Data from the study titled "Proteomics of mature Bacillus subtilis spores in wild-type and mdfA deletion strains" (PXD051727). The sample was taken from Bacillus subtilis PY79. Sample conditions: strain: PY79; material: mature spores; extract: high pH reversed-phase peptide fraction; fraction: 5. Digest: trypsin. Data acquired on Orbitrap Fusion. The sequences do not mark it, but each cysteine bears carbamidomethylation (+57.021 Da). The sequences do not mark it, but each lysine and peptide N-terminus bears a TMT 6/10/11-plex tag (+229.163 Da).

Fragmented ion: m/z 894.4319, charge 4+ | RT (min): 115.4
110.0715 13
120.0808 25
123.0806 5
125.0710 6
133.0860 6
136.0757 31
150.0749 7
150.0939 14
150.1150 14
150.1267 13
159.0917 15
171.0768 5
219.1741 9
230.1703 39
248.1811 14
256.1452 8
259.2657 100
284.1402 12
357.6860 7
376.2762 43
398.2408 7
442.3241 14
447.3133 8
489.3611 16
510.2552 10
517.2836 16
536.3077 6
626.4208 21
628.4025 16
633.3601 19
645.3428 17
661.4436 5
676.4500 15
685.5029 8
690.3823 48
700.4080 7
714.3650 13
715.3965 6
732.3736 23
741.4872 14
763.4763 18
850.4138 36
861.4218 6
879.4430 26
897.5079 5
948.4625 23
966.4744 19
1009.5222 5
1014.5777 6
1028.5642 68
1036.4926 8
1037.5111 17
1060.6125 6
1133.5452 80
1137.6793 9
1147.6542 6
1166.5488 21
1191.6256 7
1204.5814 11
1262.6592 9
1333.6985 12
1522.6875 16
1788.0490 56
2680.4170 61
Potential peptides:
* ATDQSFSAETSEGVVLADFWAPWCGPCK	99%
Modifications: only the fixed ones | Formula: C154[13C]8H238N36[15N]2O49S2 | Calculated mass: 3573.6950 Da | Precursor error: +1.0 ppm | Matched intensity: 45% | Bonds covered: 15 of 27 | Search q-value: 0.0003 | Neutral mass: 3573.698 Da | Residues whose order the peaks leave open: A1-D3, T10-W20
Fragment ions: [(120.0808, "imm. F"), (159.0917, "imm. W"), (230.1703, "whole tag"), (256.1452, "int PW-CO"), (284.1402, "int PW"), (376.2762, "y1"), (517.2836, "b3"), (536.3077, "y2"), (633.3601, "y3"), (645.3428, "b4"), (690.3823, "y4"), (714.3650, "b5-H2O"), (732.3736, "b5"), (850.4138, "y5"), (879.4430, "b6"), (948.4625, "b7-H2O"), (966.4744, "b7"), (1009.5222, "a8"), (1036.4926, "y6"), (1037.5111, "b8"), (1133.5452, "y7"), (1166.5488, "b9"), (1204.5814, "y8"), (1522.6875, "b13-H2O")]